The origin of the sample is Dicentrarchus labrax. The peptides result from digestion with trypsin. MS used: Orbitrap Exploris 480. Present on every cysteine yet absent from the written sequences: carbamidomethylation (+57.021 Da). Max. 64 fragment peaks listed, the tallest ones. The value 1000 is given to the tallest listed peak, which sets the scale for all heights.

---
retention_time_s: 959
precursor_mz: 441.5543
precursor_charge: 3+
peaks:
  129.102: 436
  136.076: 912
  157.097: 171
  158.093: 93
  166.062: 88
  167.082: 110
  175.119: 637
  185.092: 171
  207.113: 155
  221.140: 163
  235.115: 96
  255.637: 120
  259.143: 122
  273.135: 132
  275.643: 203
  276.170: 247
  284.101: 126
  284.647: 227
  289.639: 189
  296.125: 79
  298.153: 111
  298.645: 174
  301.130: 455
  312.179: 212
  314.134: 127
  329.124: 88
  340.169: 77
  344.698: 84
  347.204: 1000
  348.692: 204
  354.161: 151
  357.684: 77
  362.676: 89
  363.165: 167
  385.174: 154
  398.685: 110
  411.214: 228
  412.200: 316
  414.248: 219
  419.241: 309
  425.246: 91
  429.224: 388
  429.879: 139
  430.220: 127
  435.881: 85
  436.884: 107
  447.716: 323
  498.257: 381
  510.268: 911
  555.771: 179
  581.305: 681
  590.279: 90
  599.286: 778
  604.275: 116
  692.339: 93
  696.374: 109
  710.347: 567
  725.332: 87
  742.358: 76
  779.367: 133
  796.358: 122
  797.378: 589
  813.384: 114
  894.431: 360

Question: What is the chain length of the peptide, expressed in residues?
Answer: 11 residues long.

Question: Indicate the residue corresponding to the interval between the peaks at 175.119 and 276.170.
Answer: Gap: 101.051 | Match: threonine (T) | Residue mass: 101.048

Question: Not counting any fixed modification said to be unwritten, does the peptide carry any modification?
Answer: The answer is no.

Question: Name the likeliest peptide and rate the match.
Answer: KYHPSEAYATR
Confidence in the match: 99%

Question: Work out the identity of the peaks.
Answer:
175.119	y(1)
276.170	y(2)
347.204	y(3)
510.268	y(4)
255.637	y(4)(2+)
581.305	y(5)
710.347	y(6)
797.378	y(7)
894.431	y(8)
447.716	y(8)(2+)
429.224	b(3)
742.358	b(6)
813.384	b(7)
158.093	y(1)-NH3
259.143	y(2)-NH3
692.339	y(6)-H2O
779.367	y(7)-H2O
411.214	b(3)-H2O
412.200	b(3)-NH3
298.153	b(5)-H2O(2+)
298.645	b(5)-NH3(2+)
725.332	b(6)-NH3
362.676	b(6)-H2O(2+)
363.165	b(6)-NH3(2+)
796.358	b(7)-NH3
398.685	b(7)-NH3(2+)
435.881	prec-NH3(3+)
157.097	internal PS-CO
167.082	internal PS-H2O
185.092	internal PS
273.135	internal YH-CO
296.125	internal PSE-H2O
301.130	internal YH
314.134	internal PSE
385.174	internal PSEA
136.076	imm(Y)

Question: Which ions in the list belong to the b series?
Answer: b3, b6 and b7.

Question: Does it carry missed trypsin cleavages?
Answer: n = 1; after K1.

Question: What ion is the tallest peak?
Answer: m/z 347.204 is labelled y(3), which refers to the last 3 residues (ATR), charge 1+.